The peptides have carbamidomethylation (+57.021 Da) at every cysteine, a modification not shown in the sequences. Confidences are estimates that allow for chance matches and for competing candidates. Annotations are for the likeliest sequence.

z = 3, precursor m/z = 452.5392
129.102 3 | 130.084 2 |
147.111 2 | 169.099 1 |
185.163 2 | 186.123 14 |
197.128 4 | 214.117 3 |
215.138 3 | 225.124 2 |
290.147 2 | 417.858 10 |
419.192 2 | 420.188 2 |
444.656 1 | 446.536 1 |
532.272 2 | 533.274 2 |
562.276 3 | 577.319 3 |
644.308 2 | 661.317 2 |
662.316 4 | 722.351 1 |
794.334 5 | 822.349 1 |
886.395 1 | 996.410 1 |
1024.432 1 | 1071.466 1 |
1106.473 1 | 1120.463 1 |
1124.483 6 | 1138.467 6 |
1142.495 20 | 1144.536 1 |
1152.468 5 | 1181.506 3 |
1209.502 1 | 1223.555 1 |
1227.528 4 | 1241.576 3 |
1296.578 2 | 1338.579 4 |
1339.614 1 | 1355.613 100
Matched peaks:
| m/z | ion |
|---|---|
| 1355.613 | parent |
| 1142.495 | y11 |
| 186.123 | a2 |
| 1124.483 | y11-18 |
| 1138.467 | b11 |
| 794.334 | b8 |
| 129.102 | y1-18 |
| 214.117 | b2 |
| 562.276 | y5 |
| 1241.576 | y12 |
| 1181.506 | a12 |
| 147.111 | y1 |
| 1209.502 | b12 |
| 446.536 | parent-18^3 |
| 1071.466 | y10 |
| 1024.432 | b10 |
| 1120.463 | b11-18 |
| 1223.555 | y12-18 |
Interpretation: NVALVSGDTENAK plus a calcium ion in place of two protons (+37.947 Da), site not determined - fairly high

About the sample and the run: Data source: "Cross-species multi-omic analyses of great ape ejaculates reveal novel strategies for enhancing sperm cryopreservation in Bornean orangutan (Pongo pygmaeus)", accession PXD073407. The study covers Pan troglodytes and Pongo pygmaeus. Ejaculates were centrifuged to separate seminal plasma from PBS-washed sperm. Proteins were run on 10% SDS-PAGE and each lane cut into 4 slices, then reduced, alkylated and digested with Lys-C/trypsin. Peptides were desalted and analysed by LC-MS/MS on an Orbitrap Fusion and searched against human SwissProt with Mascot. Protease used: trypsin. Data acquired on Orbitrap Fusion.